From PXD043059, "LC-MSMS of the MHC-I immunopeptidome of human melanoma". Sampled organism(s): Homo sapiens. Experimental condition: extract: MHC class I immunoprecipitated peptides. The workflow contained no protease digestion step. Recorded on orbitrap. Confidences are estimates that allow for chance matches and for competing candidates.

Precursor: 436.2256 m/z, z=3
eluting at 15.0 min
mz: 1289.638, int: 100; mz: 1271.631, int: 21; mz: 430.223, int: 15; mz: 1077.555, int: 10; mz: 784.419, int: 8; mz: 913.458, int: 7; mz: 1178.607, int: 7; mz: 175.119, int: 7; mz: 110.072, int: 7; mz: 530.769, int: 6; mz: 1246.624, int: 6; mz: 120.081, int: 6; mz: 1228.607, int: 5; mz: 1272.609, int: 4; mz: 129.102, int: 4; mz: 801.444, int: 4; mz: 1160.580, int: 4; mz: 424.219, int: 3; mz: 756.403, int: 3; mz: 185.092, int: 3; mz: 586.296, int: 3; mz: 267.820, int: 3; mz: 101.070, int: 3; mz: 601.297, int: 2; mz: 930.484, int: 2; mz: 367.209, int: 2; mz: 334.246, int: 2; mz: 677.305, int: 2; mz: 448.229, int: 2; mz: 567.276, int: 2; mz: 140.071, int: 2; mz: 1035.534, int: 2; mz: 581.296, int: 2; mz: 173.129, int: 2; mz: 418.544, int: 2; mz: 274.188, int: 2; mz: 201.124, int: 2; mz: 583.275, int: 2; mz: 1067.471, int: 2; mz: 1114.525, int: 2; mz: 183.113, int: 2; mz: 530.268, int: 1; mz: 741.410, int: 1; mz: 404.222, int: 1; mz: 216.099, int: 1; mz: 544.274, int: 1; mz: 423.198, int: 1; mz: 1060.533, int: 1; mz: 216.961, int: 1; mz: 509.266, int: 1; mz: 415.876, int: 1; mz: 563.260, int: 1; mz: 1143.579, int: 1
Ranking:
1. QTFEGRQRER - 99%
Modified residues: none; Formula: C53H87N21O18; Theoretical neutral mass: 1305.6538 Da; Mass error: +0.9 ppm; Share of listed intensity explained: 29%; Bond coverage: 5 of 9; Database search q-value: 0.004; Taxon: Homo sapiens; Neutral mass: 1305.655 Da
Ions assigned:
- a1+, 101.070
- immonium F, 120.081
- y1+, 175.119
- prec-H2O+++, 430.223
- y8-NH3++, 530.769
- y9-NH3++, 581.296
- y6-NH3+, 784.419
- y6+, 801.444
- y7-NH3+, 913.458
- y7+, 930.484
- y8-NH3+, 1060.533
- y8+, 1077.555
- y9-H2O+, 1160.580
- y9+, 1178.607